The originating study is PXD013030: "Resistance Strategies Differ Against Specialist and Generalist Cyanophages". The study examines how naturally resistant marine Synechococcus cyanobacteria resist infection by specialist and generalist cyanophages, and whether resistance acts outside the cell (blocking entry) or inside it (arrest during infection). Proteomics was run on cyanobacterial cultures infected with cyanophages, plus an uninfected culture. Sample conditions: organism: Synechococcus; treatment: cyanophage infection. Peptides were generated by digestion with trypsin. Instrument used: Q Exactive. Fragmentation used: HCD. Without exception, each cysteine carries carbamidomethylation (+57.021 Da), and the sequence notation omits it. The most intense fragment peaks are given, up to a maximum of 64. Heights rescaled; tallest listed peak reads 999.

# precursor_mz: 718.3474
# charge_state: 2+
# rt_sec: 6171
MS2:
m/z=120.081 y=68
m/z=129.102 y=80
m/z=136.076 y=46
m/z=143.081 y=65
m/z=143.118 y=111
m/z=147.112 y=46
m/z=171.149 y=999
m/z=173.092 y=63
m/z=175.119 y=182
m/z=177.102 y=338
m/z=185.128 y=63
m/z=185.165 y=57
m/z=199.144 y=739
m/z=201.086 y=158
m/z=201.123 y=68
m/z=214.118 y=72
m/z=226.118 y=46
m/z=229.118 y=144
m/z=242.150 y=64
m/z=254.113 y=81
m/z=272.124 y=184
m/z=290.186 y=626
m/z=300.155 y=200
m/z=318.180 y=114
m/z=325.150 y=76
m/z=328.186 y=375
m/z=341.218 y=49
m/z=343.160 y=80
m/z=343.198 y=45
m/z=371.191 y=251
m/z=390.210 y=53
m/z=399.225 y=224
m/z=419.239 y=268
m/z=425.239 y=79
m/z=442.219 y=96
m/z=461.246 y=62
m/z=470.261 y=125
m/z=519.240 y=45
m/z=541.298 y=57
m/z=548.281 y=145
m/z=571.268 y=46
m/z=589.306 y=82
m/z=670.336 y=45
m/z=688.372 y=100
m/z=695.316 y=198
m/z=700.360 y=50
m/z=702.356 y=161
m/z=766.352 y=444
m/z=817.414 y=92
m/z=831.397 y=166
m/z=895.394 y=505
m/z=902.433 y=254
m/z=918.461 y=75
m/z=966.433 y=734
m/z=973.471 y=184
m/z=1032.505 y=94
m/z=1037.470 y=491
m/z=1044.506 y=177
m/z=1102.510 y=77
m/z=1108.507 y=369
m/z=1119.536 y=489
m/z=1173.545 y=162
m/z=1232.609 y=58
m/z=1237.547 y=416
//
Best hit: VVEAAAEAM[+15.9949]EPFR, 99%
Modified residues: oxidation on M9
Elemental formula: C62H98N16O21S
Precursor mass error: -0.7 ppm
Intensity explained: 73%
Bond coverage: 10 of 12
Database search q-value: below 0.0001
Stretches of unproven order: P11-F12
Fragment annotation: 120.081 Imm-F | 143.081 AA internal | 171.149 a2 | 173.092 EA-CO internal | 175.119 y1 | 199.144 b2 | 201.086 EA internal | 201.123 VE-CO internal | 214.118 AAA internal | 229.118 VE internal | 254.113 EAA-H2O internal | 272.124 EAA internal | 300.155 VEA internal | 328.186 b3 | 343.160 EAAA internal | 371.191 VEAA internal | 399.225 b4 | 419.239 y3 | 470.261 b5 | 519.240 y9 2+ | 541.298 b6 | 548.281 y4 | 670.336 b7 | 695.316 y5 | 702.356 y6-CH4SO | 766.352 y6 | 831.397 y7-CH4SO | 895.394 y7 | 902.433 y8-CH4SO | 966.433 y8 | 973.471 y9-CH4SO | 1037.470 y9 | 1044.506 y10-CH4SO | 1108.507 y10 | 1173.545 y11-CH4SO | 1237.547 y11